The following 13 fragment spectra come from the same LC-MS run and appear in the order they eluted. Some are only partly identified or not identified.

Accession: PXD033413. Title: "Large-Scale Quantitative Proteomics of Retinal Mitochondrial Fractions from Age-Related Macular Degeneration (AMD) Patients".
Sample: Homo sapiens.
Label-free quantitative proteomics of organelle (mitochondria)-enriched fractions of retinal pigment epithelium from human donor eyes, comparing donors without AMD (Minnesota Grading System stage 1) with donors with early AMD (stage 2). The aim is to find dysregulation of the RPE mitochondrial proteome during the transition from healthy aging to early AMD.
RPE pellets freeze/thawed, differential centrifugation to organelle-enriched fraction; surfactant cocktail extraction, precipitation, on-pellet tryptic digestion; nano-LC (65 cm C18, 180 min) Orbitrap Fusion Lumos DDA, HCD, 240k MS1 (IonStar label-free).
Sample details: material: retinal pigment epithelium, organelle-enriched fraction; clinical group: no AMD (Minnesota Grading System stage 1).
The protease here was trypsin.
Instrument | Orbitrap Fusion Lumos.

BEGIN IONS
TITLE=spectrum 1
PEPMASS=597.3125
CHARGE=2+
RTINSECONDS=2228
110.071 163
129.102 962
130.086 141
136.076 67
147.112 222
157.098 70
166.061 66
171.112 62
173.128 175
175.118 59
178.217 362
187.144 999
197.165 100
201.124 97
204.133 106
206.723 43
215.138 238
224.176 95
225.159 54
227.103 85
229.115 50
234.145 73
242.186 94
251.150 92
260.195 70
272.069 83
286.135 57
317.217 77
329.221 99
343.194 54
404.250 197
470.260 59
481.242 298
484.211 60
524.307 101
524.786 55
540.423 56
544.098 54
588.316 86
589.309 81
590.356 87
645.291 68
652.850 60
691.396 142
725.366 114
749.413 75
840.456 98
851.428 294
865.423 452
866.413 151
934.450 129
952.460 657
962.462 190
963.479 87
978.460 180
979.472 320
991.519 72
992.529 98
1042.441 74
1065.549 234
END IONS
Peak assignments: y1 +K = 147.112 | y2 +G = 204.133 | y3 +L = 317.217 | y4 +S = 404.250 | y6 +SV = 590.356 | y7 +T = 691.396 | y8 +C(+57.02) = 851.428 | y9 +Q = 979.472 | b2 +TL = 215.138 | b3 +Q = 343.194 | y1-H2O = 129.102 | y1-NH3 = 130.086 | y9-NH3 = 962.462 | y9-H2O++ = 481.242 | a2 = 187.144 | parent-H2O++ = 588.316
Candidates:
1) TLQC(+57.02)TSVSLGK [almost certain]
Share of listed intensity explained: 46% | Protein: Leucine-rich repeat, immunoglobulin-like domain and transmembrane domain-containing protein 2 (LRIT2, A6NDA9) | Protein positions: 38-48 | Measured neutral mass: 1192.610 Da

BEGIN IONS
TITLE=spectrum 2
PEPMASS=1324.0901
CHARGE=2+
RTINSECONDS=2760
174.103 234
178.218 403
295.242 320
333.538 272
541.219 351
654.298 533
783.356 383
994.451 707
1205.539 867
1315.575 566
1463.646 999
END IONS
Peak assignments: y9 = 994.451 | y11 +PN = 1205.539 | y14 +GNS = 1463.646 | b5 = 541.219 | b6 +L = 654.298 | b7 +E = 783.356 | parent-NH3++ = 1315.575
Candidates:
1) SVC(+57.02)GHLENTSVGNSPNPSSAENSFR [highly likely]
Share of listed intensity explained: 78% | Protein: GRAM domain-containing protein 2B (GRAMD2B, Q96HH9) | Protein positions: 212-236 | Measured neutral mass: 2646.166 Da

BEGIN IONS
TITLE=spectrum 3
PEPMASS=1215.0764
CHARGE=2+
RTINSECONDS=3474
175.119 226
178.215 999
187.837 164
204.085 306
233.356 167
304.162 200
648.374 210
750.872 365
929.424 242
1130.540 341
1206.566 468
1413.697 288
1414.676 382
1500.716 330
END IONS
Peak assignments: y1 +R = 175.119 | y2 +E = 304.162 | y9 = 1130.540 | y12 +VRD = 1500.716 | y12++ = 750.872 | b8 = 929.424 | parent-NH3++ = 1206.566
Candidates:
1) GKEEELQDVRDQLEQAQEER [about even]
Measured neutral mass: 2428.138 Da

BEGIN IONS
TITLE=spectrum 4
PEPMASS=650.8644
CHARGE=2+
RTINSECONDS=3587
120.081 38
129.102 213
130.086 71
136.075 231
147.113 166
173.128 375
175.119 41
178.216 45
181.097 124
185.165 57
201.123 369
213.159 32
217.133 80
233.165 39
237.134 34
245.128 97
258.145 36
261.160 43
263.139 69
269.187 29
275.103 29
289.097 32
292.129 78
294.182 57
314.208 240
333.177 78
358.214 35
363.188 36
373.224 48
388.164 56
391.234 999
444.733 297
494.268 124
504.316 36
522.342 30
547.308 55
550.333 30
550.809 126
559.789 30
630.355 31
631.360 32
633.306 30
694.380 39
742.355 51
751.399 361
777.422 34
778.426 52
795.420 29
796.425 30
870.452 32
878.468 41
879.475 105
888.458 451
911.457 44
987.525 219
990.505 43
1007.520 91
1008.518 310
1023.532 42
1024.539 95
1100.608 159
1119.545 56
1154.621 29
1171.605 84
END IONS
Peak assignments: y1 +K = 147.113 | y3 +GE = 333.177 | y5 +TL = 547.308 | y6 +F = 694.380 | y7 +G = 751.399 | y8 +H = 888.458 | y8++ = 444.733 | y9 +V = 987.525 | y9++ = 494.268 | y10 +I = 1100.608 | y10++ = 550.809 | b2 +TV = 201.123 | b3 +I = 314.208 | b5 +VH = 550.333 | b11 = 1154.621 | y1-H2O = 129.102 | y1-NH3 = 130.086 | y2-H2O = 258.145 | y8-H2O = 870.452 | a2 = 173.128 | a5 = 522.342 | internal-VI-CO = 185.165 | internal-VI = 213.159 | internal-VH = 237.134 | F immonium = 120.081
Candidates:
1) TVIVHGFTLGEK [almost certain]
Share of listed intensity explained: 52% | Protein: Isoleucine--tRNA ligase, mitochondrial (IARS2, Q9NSE4) | Protein positions: 650-661 | Measured neutral mass: 1299.714 Da
Probable co-eluting peptide: YQETFNVIER, charge 2, m/z 649.82; its peaks: y1 = 175.119 | b2 = 292.129 | y5 = 630.355 | y6 = 777.422 | y7 = 878.468 | y8 = 1007.520

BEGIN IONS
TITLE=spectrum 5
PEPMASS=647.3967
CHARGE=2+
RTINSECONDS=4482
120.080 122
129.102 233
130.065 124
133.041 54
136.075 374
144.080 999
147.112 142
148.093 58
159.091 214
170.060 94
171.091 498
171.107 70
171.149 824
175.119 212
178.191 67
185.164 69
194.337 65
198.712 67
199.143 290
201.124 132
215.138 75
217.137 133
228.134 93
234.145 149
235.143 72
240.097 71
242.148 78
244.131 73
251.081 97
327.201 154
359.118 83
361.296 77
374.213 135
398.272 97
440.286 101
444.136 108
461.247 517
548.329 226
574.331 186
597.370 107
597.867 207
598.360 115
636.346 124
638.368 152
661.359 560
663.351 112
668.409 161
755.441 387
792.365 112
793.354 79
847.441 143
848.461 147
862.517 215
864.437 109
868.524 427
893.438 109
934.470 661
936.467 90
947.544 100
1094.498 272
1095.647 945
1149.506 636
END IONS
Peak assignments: y1 +K = 147.112 | y2 +S = 234.145 | y5 +HLL = 597.370 | y6 +A = 668.409 | y7 +S = 755.441 | y8 +L = 868.524 | y11 +GGL = 1095.647 | y11++ = 548.329 | y12++ +V = 597.867 | b2 +VV = 199.143 | y1-H2O = 129.102 | a2 = 171.149 | internal-GGL = 228.134 | internal-VGGL = 327.201
Candidates:
1) VVGGLLSAHLLSK [almost certain]
Share of listed intensity explained: 33% | Protein: ER degradation-enhancing alpha-mannosidase-like protein 2 (EDEM2, Q9BV94) | Protein positions: 122-134 | Measured neutral mass: 1292.779 Da

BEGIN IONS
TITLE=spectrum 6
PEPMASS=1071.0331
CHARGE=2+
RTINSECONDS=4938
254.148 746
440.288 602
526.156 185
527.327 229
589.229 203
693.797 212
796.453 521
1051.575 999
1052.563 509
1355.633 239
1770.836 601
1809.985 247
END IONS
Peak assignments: y4 = 440.288 | y8 = 796.453 | y11 +PSA = 1051.575 | y18 = 1770.836 | b3-H2O = 254.148 | internal-PTSMGD = 589.229
Candidates:
1) LSAVPTSMGDMPSAPATSPPVK [about even]
Measured neutral mass: 2140.052 Da

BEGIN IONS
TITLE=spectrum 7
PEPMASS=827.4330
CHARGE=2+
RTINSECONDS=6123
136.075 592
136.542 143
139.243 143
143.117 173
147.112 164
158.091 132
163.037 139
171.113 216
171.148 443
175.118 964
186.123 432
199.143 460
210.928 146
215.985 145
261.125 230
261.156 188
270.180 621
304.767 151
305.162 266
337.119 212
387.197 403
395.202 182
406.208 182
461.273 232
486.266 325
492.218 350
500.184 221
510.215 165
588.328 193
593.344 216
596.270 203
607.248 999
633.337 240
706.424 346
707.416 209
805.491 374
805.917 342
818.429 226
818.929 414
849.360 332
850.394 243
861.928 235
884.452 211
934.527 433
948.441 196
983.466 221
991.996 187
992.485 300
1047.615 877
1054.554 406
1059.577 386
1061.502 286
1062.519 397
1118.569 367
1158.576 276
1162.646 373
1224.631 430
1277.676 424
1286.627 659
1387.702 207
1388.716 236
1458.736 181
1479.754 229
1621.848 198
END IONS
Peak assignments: y1 +R = 175.118 | y5 = 593.344 | y6 +I = 706.424 | y7 +V = 805.491 | y8 +E = 934.527 | y9 +L = 1047.615 | y10 +D = 1162.646 | y11 +D = 1277.676 | b4 = 492.218 | b5 +D = 607.248 | b7 +LE = 849.360 | b8 +V = 948.441 | b13 = 1479.754 | y1-NH3 = 158.091 | y2-NH3 = 305.162 | y3-NH3 = 406.208 | parent-H2O++ = 818.429 | parent-NH3++ = 818.929 | internal-IG-CO = 143.117 | internal-IG = 171.113 | internal-VIG = 270.180 | Y immonium = 136.075
Candidates:
1) YGRDDLEVIGLTFR [almost certain]
Share of listed intensity explained: 45% | Protein: Arrestin-C (ARR3, P36575) | Protein positions: 59-72 | Measured neutral mass: 1652.851 Da

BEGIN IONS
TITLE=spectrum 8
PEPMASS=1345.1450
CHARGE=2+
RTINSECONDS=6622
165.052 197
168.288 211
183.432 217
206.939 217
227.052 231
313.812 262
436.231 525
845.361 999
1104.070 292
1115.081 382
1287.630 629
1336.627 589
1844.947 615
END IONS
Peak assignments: y3 +FNR = 436.231 | y18 = 1844.947 | y21++ +LRD = 1115.081 | y24++ +SEE = 1287.630 | b7 = 845.361 | parent-NH3++ = 1336.627
Candidates:
1) DSEELRDPAGPGTLIMATGVQDFNR [about even]
Measured neutral mass: 2688.275 Da

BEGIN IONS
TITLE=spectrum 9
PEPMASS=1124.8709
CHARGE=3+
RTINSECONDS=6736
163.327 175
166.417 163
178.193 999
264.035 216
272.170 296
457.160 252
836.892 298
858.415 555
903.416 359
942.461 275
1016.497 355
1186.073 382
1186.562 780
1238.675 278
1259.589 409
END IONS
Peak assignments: y2 +PR = 272.170 | y8 = 903.416 | y9 +L = 1016.497 | y12 +DGA = 1259.589 | b8 = 858.415 | b12 = 1238.675
Candidates:
1) KAC(+57.02)SPSNIPAVIITDMGTQEDGALEETQGSPR [about even]
Measured neutral mass: 3371.591 Da

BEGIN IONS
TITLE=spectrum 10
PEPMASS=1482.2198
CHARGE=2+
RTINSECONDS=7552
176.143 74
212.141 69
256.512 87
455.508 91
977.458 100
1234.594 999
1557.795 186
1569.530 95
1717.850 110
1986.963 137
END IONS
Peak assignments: y11 = 1234.594 | y14 +PII = 1557.795 | y15 +C(+57.02) = 1717.850 | y18 +PAT = 1986.963 | b10 = 977.458
Candidates:
1) SSTPAIFASDPATC(+57.02)PIIPGC(+57.02)ETTIEISK [about even]
Measured neutral mass: 2962.425 Da

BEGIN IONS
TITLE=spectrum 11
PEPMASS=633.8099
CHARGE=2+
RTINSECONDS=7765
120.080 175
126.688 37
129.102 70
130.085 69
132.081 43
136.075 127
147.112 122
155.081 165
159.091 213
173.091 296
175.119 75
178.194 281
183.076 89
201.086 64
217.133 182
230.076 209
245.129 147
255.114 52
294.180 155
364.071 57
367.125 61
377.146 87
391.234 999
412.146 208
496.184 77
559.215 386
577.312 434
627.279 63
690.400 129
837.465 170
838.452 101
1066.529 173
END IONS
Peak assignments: y1 +K = 147.112 | y2 +F = 294.180 | y8 = 1066.529 | b2 +AE = 201.086 | y1-H2O = 129.102 | y1-NH3 = 130.085 | b2-H2O = 183.076 | a2 = 173.091 | F immonium = 120.080
Candidates:
1) AEDIEQMRFK [highly likely]
Share of listed intensity explained: 22% | Protein: TBC1 domain family member 9B (TBC1D9B, Q66K14) | Protein positions: 779-788 | Measured neutral mass: 1265.605 Da

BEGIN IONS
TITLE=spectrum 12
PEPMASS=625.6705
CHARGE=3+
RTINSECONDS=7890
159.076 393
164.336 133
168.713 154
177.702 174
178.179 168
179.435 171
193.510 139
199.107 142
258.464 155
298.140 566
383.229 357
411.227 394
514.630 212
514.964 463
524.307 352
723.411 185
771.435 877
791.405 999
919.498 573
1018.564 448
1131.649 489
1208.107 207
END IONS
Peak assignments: y7 = 791.405 | y8 +K = 919.498 | y9 +V = 1018.564 | y10 +I = 1131.649 | y14++ = 771.435 | y14+++ = 514.630 | a2 = 159.076 | internal-PEA = 298.140 | internal-PEAII = 524.307
Candidates:
1) DAFPEAIIVKPSDIFGR [highly likely]
Share of listed intensity explained: 63% | Protein: NADH dehydrogenase [ubiquinone] 1 alpha subcomplex subunit 9, mitochondrial (NDUFA9, Q16795) | Protein positions: 193-209 | Measured neutral mass: 1873.990 Da

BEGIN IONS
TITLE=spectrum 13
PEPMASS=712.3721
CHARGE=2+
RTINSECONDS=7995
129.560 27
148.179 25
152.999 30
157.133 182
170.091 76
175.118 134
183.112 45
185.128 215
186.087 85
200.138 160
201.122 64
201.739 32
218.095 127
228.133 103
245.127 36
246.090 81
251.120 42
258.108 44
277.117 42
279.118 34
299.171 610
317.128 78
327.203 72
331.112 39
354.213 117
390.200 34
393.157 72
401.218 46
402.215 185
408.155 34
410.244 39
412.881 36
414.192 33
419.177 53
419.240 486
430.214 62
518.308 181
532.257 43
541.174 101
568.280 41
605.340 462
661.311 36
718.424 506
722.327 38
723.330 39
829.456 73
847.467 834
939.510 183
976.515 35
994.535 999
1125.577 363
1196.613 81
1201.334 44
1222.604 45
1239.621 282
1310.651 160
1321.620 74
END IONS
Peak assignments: y1 +R = 175.118 | y3 +PF = 419.240 | y4 +V = 518.308 | y5 +S = 605.340 | y6 +L = 718.424 | y7 +E = 847.467 | y8 +F = 994.535 | y9 +M = 1125.577 | y10 +N = 1239.621 | y11 +A = 1310.651 | b2 +IA = 185.128 | b3 +N = 299.171 | b4 +M = 430.214 | y3-NH3 = 402.215 | y7-H2O = 829.456 | y8-H2O = 976.515 | a2 = 157.133 | internal-LS-H2O = 183.112 | internal-AN = 186.087 | internal-LS = 201.122 | internal-NM-CO = 218.095 | internal-PF = 245.127 | internal-NM = 246.090 | internal-MF-CO = 251.120 | internal-FE = 277.117 | internal-MF = 279.118 | internal-ANM = 317.128 | internal-FEL = 390.200 | internal-NMF = 393.157 | internal-MFE = 408.155
Candidates:
1) IANMFELSVPFR [almost certain]
Share of listed intensity explained: 80% | Protein: Dedicator of cytokinesis protein 7 (DOCK7, Q96N67) | Protein positions: 1170-1181 | Measured neutral mass: 1422.730 Da